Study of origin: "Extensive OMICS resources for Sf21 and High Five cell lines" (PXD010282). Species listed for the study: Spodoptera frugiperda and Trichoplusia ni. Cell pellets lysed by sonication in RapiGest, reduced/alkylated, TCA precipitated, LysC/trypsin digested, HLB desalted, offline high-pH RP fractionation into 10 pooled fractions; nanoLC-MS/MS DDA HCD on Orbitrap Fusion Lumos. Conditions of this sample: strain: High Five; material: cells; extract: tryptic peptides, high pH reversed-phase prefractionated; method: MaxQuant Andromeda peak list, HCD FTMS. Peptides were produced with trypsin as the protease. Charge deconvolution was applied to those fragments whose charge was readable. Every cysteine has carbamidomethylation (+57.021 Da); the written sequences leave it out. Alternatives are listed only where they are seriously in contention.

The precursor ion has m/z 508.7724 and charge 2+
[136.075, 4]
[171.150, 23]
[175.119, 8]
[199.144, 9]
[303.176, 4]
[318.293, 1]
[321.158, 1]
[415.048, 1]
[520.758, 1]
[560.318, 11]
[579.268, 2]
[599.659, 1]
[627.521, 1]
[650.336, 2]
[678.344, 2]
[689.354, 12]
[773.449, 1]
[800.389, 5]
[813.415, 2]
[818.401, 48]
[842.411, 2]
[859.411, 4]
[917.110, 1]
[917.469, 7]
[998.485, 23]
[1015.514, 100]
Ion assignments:
175.12	y1 +R
303.18	y3 +GA
560.32	y6 +GSL
689.35	y7 +E
818.40	y8 +E
917.47	y9 +V
199.14	b2 +VV
842.41	b9
800.39	y8-H2O
171.15	a2
Best hit: VVEEGSLGAR
Match probability: 0.99
Precursor mass error: +0.4 ppm
Matched intensity: 47%
Cleavages seen: 6 of 9
Protein's organism: Trichoplusia ni
Neutral mass: 1015.530 Da